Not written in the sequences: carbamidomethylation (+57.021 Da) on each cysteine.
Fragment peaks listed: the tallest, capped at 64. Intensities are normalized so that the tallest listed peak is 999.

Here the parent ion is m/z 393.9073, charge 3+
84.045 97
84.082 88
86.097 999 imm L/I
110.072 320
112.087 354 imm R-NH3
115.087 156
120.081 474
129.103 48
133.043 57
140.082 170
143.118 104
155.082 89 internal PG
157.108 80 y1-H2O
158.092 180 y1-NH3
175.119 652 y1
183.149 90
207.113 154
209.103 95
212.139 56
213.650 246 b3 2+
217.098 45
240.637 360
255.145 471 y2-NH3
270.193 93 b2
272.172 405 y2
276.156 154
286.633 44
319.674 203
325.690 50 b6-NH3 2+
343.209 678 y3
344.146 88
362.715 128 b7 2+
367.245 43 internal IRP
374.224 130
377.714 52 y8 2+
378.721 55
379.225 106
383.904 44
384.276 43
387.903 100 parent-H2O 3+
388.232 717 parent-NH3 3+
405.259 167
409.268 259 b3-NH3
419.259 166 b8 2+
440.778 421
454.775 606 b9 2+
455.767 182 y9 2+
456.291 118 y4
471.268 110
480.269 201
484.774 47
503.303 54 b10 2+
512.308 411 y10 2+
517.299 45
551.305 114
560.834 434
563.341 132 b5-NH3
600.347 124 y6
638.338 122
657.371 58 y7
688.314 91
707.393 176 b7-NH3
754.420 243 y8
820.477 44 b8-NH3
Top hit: RIRPGSGLAPR (very high)
Molecular formula: C50H90N20O13 | Theoretical neutral mass: 1178.6996 Da | Intensity explained: 62% | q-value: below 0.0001 | Protein match: N-acetylneuraminate synthase (Pden_3556, A1B7Y2) | Residues: 314-324 | Organism: Paracoccus denitrificans

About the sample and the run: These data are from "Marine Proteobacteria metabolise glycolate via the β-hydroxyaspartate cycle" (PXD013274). The origin of the sample is Paracoccus denitrificans PD1222. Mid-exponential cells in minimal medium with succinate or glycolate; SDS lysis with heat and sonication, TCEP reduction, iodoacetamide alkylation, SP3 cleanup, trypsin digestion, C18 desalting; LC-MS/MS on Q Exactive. Proteins were subjected to digestion with trypsin. Spectrometer: Q Exactive.